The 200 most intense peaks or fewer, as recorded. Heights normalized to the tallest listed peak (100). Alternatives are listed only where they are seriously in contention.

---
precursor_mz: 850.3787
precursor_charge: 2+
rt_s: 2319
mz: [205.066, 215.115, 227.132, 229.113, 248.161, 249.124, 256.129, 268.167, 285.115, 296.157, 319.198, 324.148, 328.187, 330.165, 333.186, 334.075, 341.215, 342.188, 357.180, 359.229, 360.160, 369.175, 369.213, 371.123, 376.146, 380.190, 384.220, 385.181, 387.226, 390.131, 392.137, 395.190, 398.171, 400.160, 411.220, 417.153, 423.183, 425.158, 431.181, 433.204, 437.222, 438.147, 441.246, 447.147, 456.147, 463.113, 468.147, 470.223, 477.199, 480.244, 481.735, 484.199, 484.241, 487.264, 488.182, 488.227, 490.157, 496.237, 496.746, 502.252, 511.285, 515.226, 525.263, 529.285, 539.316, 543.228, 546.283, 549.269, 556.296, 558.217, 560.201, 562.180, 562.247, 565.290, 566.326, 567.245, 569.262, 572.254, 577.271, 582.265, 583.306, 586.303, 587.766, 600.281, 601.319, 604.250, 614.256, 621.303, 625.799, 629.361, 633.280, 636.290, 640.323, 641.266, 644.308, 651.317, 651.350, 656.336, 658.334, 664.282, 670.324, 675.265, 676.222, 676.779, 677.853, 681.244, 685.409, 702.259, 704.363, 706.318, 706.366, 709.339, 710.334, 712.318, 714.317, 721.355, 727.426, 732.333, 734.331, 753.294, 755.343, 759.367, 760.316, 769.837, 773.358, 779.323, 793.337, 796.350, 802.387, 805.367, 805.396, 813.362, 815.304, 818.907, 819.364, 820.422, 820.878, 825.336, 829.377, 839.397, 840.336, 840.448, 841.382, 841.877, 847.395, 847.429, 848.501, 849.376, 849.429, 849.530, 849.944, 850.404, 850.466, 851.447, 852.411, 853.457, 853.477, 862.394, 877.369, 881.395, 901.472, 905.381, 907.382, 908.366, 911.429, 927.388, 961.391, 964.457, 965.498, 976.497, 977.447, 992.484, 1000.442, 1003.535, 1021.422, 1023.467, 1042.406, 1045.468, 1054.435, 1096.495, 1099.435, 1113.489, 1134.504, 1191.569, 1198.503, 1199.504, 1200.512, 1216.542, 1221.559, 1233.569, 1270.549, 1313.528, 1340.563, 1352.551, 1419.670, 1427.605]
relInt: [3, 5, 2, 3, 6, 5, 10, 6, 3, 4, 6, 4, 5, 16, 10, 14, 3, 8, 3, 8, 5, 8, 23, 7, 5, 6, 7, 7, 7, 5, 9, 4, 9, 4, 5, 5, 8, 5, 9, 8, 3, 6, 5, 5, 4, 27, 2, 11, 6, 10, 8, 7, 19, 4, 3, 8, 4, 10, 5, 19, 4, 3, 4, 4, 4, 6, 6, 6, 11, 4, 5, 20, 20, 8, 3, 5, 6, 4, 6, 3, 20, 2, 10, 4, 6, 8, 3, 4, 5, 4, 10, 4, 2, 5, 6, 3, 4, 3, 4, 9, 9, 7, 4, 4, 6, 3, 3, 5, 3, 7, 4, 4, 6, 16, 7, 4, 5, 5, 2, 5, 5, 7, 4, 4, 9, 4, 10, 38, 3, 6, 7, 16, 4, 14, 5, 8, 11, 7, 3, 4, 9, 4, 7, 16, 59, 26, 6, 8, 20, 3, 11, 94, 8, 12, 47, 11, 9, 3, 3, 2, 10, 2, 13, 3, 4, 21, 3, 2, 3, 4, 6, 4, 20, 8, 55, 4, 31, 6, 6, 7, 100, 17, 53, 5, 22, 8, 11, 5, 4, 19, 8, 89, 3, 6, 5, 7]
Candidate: TATIDVGDMYAEEER
Estimated confidence: 0.99
Alternative assignments: none close
Mods: none; Formula: C70H110N18O29S; Calculated monoisotopic mass: 1698.7407 Da; Cleavages seen: 9 of 14; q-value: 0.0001; Residues whose order the peaks leave open: T1-I4, E13-R15
Peak labels: 433.204 (y3 +EER), 562.247 (y4 +E), 633.280 (y5 +A), 796.350 (y6 +Y), 927.388 (y7 +M), 1042.406 (y8 +D), 1099.435 (y9 +G), 1198.503 (y10 +V), 1313.528 (y11 +D), 387.226 (b4), 502.252 (b5 +D), 601.319 (b6 +V), 658.334 (b7 +G), 773.358 (b8 +D), 779.323 (y6-NH3), 256.129 (b3-H2O), 369.213 (b4-H2O), 484.241 (b5-H2O), 583.306 (b6-H2O), 640.323 (b7-H2O), 359.229 (a4), 841.382 (precursor-H2O²⁺), 328.187 (internal-IDV), 330.165 (internal-TID), 1199.504 (y10 isotope), 1200.512 (y10 2nd isotope)

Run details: organism=Arabidopsis thaliana. Recorded for this sample: extract: IgG bead affinity purification, in-gel tryptic digest. Proteins were digested with trypsin. These spectra were measured on maXis.